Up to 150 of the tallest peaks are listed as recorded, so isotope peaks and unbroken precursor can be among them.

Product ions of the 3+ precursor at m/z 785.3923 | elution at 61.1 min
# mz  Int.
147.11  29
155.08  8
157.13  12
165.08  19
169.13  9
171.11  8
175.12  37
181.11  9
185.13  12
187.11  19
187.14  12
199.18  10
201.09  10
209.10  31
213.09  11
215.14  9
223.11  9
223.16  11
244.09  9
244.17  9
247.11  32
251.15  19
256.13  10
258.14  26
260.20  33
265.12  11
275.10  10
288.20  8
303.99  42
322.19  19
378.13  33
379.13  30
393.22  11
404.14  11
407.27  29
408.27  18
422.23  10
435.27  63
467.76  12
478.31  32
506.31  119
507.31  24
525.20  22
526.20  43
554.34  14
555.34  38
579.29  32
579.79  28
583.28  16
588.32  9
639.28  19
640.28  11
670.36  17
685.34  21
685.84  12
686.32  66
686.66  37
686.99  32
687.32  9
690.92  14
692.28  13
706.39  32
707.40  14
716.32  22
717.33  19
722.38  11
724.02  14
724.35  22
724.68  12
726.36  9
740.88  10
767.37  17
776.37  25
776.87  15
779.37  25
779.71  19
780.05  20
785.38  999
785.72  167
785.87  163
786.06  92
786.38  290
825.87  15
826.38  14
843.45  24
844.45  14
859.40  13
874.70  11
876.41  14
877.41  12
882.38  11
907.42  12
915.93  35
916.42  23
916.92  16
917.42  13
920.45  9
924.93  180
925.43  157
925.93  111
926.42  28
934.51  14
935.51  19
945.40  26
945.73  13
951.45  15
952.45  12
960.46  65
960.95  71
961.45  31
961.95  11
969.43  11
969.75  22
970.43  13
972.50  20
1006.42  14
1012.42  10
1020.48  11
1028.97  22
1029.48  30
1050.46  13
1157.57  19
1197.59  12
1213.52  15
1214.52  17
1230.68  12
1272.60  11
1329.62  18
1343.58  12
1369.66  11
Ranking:
1. ALLHAPTGTYGDGQEHSISMIR (confidence 0.99)
Formula: C101H160N30O33S
Error: +2.8 ppm
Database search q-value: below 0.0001
Protein: Basement membrane-specific heparan sulfate proteoglycan core protein (LAMA1, F1MEG3)
Position in protein: 2572-2593
Measured neutral mass: 2353.155 Da
What each peak is: 924.93: b18^2, 925.43: b18^2 13C, 506.31: b5, 925.93: b18^2 13C2, 686.32: y19^3, 960.46: y18^2, 435.27: b4, 175.12: y1, 686.66: y19^3 13C, 915.93: b18-H2O^2, 686.99: y19^3 13C2, 478.31: a5, 706.39: y6, 579.29: y10^2, 1029.48: y19^2 13C, 407.27: a4, 579.79: y10^2 13C, 779.37: p-H2O^3, 843.45: y7, 507.31: b5 13C, 1028.97: y19^2, 972.50: y8, 780.05: p-H2O^3 13C2, 322.19: LHA internal, 1157.57: y10, 779.71: p-H2O^3 13C, 1329.62: y12, 825.87: y15^2, 951.45: y18-H2O^2, 826.38: y15^2 13C, 844.45: y7 13C, 876.41: y16^2, 859.40: b17-H2O^2, 1197.59: b12, 157.13: a2, 185.13: b2, 1020.48: y19-NH3^2, 1272.60: y11, 422.23: y7^2, 256.13: PTG internal, 687.32: y19^3 13C3, 288.20: y2

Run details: organism=Bos taurus. Sample conditions: material: testes parenchyma. Proteolysis was carried out with trypsin. Fragmentation: HCD; instrument: Q Exactive.